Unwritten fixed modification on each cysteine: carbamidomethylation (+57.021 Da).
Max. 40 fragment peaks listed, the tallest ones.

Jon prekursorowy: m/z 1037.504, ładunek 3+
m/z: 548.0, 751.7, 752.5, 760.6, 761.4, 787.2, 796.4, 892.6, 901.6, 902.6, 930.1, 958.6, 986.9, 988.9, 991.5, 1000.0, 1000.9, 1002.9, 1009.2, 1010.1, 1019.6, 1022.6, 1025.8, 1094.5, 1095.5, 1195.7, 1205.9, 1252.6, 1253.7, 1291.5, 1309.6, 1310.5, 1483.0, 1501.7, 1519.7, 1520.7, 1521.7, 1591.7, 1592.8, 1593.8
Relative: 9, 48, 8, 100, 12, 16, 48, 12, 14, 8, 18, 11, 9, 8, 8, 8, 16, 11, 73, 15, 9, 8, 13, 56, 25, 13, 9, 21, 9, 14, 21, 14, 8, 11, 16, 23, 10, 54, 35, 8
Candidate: AEQALTSGNLDKEYAPIGGTPEFCLETAK (90%)
Modifications: only the fixed ones
Elemental formula: C135H212N34O48S
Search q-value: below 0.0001
Precursor neutral mass: 3109.490 Da
Stretches of unproven order: A1-S7, G8-Y14, P16-I17, P21-F23, C24-A28
Fragment assignments:
y14²⁺ 760.6
b20²⁺ 1009.2
y9 1094.5
b15 1591.7
b15²⁺ or y15²⁺ 796.4
b15 13C 1592.8
y9 13C 1095.5
b14 1520.7
y11 1252.6
y12 1309.6
b18²⁺ 930.1
y14 1519.7
y12 13C 1310.5
b17²⁺ 901.6
b23²⁺ 1195.7
b17-H2O²⁺ 892.6
b19²⁺ 958.6
y14-H2O 1501.7
b14 13C 1521.7
y11 13C 1253.7
y22²⁺ 1205.9
y9²⁺ 548.0
b20-H2O²⁺ 1000.0
b28²⁺ 1483.0

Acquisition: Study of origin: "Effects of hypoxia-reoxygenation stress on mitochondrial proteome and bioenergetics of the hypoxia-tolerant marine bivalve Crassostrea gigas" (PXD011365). In terms of species, the sample is from Magallana gigas. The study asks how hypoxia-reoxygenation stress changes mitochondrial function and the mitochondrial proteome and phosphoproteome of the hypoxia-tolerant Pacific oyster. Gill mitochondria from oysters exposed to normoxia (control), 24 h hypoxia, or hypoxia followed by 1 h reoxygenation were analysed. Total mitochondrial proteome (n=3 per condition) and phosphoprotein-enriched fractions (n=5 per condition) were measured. Digested with trypsin. Low-resolution MS/MS; allow 0.5 m/z on fragment masses.